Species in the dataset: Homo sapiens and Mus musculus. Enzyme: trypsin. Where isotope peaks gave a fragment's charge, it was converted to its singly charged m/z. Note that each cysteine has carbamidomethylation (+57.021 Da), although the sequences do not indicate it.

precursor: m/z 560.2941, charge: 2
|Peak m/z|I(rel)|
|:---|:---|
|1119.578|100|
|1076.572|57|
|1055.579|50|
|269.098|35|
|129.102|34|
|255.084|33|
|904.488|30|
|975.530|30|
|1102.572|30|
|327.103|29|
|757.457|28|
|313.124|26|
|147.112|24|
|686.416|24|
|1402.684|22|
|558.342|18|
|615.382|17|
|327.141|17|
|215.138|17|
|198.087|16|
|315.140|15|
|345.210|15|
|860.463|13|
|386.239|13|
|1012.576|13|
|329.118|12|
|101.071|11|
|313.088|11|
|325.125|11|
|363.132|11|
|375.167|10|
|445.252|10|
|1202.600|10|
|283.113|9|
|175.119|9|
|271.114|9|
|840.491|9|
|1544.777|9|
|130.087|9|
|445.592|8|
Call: (carb)-TAM(ox)AAAKAPTK
Probability correct: 0.85
Other candidates: something unlisted (confidence 0.15)
Elemental formula: C46H82N14O16S | Calculated mass: 1118.5754 Da | Error: -1.6 ppm | Share of listed intensity explained: 41% | Cleavages seen: 7 of 10 | Order taken from the database: A6-A8, P9-T10
Fragment ions: {"p": 1119.578, "y1-H2O": 129.102, "y9": 904.488, "y10": 975.530, "y8": 757.457, "y1": 147.112, "y7": 686.416, "y6": 615.382, "b2-H2O": 198.087, "y3": 345.210, "b3": 363.132, "y9-CH4SO": 840.491, "y1-NH3": 130.087}